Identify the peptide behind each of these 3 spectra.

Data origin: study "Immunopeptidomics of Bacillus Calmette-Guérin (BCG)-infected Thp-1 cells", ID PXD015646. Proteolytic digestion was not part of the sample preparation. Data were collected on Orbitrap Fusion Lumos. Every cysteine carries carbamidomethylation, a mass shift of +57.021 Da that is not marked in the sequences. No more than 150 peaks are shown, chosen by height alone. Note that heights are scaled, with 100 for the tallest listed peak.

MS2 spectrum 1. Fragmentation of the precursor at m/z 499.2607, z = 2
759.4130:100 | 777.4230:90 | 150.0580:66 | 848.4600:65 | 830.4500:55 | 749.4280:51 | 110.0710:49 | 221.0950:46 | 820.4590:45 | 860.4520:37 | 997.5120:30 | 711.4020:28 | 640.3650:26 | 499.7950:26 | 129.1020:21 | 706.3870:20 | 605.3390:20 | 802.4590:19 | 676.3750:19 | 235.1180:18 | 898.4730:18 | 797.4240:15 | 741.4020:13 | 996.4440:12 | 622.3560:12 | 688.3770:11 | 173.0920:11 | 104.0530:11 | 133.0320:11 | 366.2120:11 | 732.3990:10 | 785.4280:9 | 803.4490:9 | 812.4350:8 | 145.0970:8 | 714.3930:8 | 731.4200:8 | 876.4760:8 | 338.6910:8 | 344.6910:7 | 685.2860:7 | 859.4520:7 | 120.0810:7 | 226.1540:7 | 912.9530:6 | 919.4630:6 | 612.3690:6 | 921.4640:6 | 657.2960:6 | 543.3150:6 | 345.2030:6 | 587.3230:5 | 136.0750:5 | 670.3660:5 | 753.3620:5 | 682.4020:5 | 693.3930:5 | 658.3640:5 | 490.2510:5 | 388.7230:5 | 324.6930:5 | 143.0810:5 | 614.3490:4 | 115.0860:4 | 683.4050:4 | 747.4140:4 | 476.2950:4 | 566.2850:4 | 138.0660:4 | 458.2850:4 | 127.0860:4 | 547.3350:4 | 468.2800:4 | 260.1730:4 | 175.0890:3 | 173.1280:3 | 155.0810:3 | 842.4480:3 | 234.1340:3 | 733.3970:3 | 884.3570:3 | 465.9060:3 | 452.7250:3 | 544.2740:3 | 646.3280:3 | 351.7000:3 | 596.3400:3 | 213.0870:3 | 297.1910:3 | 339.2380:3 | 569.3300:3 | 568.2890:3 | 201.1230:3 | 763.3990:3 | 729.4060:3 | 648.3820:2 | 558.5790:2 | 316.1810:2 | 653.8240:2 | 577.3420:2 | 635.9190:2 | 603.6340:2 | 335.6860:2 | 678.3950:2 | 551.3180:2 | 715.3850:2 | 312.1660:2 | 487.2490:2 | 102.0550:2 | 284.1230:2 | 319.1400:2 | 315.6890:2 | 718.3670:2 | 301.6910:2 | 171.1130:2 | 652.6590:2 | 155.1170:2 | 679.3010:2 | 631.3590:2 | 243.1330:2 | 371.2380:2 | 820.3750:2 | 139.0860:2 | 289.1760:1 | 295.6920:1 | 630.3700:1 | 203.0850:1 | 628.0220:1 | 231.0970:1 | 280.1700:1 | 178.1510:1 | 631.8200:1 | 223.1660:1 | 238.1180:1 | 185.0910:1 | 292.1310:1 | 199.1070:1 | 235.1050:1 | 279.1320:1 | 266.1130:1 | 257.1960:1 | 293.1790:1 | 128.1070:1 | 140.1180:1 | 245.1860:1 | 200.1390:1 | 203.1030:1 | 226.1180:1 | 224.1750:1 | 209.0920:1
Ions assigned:
150.0580 y1
221.0950 y2
292.1310 y3
763.3990 y7
860.4520 y8
235.1180 b2
476.2950 b4
605.3390 b5
706.3870 b6
777.4230 b7
848.4600 b8
203.0850 y2-H2O
842.4480 y8-H2O
345.2030 b3-H2O
458.2850 b4-H2O
587.3230 b5-H2O
688.3770 b6-H2O
344.6910 b6-H2O++
759.4130 b7-H2O
830.4500 b8-H2O
577.3420 a5
678.3950 a6
749.4280 a7
490.2510 precursor-H2O++
997.5120 precursor
115.0860 int(AA-CO)
143.0810 int(AA)
145.0970 int(TA-CO)
155.0810 int(TA-H2O)
173.0920 int(TA)
203.1030 int(ET-CO)
213.0870 int(ET-H2O)
226.1540 int(PK)
231.0970 int(ET)
243.1330 int(IE)
339.2380 int(PKI)
468.2800 int(PKIE)
569.3300 int(PKIET)
640.3650 int(PKIETA)
102.0550 immonium E
104.0530 immonium M
110.0710 immonium H
Candidate sequences: {"HPKIETAAM": "99%"}

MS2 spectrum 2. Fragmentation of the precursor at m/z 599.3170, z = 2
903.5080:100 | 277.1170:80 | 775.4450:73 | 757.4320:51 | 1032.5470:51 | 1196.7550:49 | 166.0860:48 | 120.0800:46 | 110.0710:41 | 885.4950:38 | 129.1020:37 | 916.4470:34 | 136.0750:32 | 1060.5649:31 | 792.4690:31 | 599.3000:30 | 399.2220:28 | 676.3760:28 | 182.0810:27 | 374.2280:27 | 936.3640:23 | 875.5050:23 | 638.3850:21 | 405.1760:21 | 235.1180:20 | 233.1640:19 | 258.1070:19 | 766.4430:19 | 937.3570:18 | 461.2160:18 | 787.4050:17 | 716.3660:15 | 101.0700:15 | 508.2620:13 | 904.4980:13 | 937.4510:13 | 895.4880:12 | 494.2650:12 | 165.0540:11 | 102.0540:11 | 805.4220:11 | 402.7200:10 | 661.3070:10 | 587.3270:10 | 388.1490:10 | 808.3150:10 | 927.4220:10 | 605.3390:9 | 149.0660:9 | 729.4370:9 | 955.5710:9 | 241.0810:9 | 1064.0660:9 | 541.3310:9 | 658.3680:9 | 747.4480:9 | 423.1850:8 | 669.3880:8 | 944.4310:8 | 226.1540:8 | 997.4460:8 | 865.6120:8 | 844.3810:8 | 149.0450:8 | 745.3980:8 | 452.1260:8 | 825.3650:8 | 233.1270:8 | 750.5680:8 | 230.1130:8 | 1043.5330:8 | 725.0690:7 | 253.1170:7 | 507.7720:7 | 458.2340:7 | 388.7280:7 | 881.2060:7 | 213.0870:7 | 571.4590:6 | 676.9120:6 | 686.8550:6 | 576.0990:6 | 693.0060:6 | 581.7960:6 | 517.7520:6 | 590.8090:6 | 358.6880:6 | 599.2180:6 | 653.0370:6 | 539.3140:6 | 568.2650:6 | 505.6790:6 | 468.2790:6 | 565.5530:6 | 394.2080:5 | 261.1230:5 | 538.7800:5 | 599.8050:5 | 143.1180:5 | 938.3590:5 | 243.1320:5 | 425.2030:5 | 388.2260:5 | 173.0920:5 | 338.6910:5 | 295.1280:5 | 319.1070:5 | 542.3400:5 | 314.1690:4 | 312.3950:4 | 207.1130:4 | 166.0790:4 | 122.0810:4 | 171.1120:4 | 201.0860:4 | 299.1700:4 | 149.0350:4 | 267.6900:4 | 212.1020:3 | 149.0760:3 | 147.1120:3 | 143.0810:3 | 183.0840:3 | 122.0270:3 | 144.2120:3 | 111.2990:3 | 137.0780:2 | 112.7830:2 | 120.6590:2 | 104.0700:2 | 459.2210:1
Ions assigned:
166.0860 y1
295.1280 y2
423.1850 y3
1060.5649 y9
235.1180 b2
605.3390 b5
676.3760 b6
338.6910 b6++
775.4450 b7
388.2260 b7++
903.5080 b8
1032.5470 b9
277.1170 y2-H2O
405.1760 y3-H2O
1043.5330 y9-NH3
587.3270 b5-H2O
658.3680 b6-H2O
757.4320 b7-H2O
885.4950 b8-H2O
507.7720 b9-H2O++
508.2620 b9-NH3++
747.4480 a7
875.5050 a8
143.1180 int(AV-CO)
171.1120 int(AV)
173.0920 int(EA-CO)
201.0860 int(EA)
226.1540 int(PK)
230.1130 int(QE-CO)
243.1320 int(IE)
258.1070 int(QE)
299.1700 int(AVQ)
314.1690 int(IEA)
468.2790 int(PKIE)
539.3140 int(PKIEA)
638.3850 int(PKIEAV)
101.0700 immonium Q
102.0540 immonium E
110.0710 immonium H
120.0800 immonium F
Candidate sequences: {"HPKIEAVQEF": "99%"}

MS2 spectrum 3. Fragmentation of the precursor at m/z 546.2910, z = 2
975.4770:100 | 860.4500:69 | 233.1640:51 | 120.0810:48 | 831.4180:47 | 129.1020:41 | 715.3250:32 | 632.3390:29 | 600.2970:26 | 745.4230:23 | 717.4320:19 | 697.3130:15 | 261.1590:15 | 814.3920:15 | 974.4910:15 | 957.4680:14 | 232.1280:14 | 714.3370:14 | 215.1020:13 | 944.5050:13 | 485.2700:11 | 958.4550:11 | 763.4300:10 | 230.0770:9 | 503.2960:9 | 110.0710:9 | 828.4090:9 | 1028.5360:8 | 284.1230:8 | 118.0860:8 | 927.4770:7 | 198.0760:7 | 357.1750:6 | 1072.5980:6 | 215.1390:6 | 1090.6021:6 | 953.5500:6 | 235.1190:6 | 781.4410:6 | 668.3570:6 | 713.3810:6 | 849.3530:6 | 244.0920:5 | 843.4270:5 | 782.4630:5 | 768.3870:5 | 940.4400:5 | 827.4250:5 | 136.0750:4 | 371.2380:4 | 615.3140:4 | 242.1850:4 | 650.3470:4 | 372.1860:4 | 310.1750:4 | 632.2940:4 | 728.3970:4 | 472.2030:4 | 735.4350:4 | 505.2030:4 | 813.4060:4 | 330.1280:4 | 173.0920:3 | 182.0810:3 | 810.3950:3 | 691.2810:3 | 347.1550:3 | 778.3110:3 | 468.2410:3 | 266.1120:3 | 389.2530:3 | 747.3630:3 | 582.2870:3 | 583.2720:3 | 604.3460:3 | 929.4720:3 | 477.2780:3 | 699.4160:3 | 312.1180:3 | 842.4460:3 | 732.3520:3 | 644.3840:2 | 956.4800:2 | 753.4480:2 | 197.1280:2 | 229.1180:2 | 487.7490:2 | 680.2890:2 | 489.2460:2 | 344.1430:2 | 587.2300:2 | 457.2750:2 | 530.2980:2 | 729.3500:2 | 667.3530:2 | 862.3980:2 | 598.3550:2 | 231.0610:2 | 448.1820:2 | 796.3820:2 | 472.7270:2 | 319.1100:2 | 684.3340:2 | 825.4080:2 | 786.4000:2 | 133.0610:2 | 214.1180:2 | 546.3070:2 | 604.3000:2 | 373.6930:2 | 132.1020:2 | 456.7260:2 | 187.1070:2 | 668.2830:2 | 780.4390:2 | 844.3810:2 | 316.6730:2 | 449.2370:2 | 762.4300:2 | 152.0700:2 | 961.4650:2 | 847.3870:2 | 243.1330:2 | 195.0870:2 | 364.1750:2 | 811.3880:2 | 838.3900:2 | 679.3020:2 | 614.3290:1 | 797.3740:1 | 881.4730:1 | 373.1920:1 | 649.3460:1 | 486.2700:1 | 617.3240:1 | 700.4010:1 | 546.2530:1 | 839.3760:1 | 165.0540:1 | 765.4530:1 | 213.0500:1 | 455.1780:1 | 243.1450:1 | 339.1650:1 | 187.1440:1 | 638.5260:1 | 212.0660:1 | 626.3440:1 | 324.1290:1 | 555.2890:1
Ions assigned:
118.0860 y1
232.1280 y2
347.1550 y3
831.4180 y7
944.5050 y8
261.1590 b2
389.2530 b3
503.2960 b4
632.3390 b5
316.6730 b5++
745.4230 b6
860.4500 b7
974.4910 b8
487.7490 b8++
214.1180 y2-H2O
215.1020 y2-NH3
330.1280 y3-NH3
813.4060 y7-H2O
814.3920 y7-NH3
927.4770 y8-NH3
243.1450 b2-H2O
614.3290 b5-H2O
615.3140 b5-NH3
728.3970 b6-NH3
842.4460 b7-H2O
843.4270 b7-NH3
956.4800 b8-H2O
957.4680 b8-NH3
233.1640 a2
604.3460 a5
717.4320 a6
215.1390 int(EL-CO)
229.1180 int(LD)
230.0770 int(DN)
242.1850 int(LK)
243.1330 int(EL)
244.0920 int(NE)
339.1650 int(NEL-H2O)
357.1750 int(NEL)
372.1860 int(KNE)
472.2030 int(NELD)
485.2700 int(LKNE)
120.0810 immonium F
373.1920 int(KNE) isotope
486.2700 int(LKNE) isotope
Candidate sequences: {"FLKNELDNV": "99%"}